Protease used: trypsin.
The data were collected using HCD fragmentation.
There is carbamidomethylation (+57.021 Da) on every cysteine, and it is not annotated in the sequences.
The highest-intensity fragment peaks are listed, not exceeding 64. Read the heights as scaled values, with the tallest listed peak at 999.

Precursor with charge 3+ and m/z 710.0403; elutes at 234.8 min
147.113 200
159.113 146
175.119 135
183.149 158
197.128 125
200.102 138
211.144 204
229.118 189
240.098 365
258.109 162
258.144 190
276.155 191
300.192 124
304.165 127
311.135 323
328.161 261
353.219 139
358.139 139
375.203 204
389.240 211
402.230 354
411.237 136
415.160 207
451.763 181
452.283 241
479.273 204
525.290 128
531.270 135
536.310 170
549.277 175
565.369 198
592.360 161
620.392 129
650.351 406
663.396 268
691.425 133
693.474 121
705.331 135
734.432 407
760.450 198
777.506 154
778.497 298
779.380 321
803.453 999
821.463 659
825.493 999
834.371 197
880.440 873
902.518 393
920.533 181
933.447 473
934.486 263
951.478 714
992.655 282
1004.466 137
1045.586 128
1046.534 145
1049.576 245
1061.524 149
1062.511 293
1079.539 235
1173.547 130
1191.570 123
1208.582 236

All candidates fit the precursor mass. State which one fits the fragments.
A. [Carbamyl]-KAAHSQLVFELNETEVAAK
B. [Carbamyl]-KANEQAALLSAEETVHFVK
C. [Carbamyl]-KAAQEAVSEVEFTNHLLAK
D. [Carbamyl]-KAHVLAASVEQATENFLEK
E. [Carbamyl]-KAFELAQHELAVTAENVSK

[Carbamyl]-KAHVLAASVEQATENFLEK (D). b and y ion matches: 1 for A, 2 for B, 1 for C, 18 for D and 2 for E.

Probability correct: 99%
Labelled peaks: y_1+ = 147.113, int(QA) = 200.102, int(VE) = 229.118, int(EQ-H2O) = 240.098, int(EQ) = 258.109, y_2-H2O+ = 258.144, y_2+ = 276.155, int(NFL) = 375.203, y_3+ = 389.240, b_8-H2O++ = 402.230, b_8++ = 411.237, b_9-H2O++ = 451.763, b_4+ = 479.273, b_10++ = 525.290, y_9-H2O++ = 531.270, y_4+ = 536.310, b_5+ = 592.360, y_5+ = 650.351, b_6+ = 663.396, b_7+ = 734.432, b_8-H2O+ = 803.453, b_8+ = 821.463, y_7+ = 880.440, b_9-H2O+ = 902.518, b_9+ = 920.533, y_17-H2O++ = 934.486, y_8+ = 951.478, b_10+ = 1049.576, y_9-H2O+ = 1061.524, y_9-NH3+ = 1062.511, y_9+ = 1079.539, y_10-NH3+ = 1191.570, y_10+ = 1208.582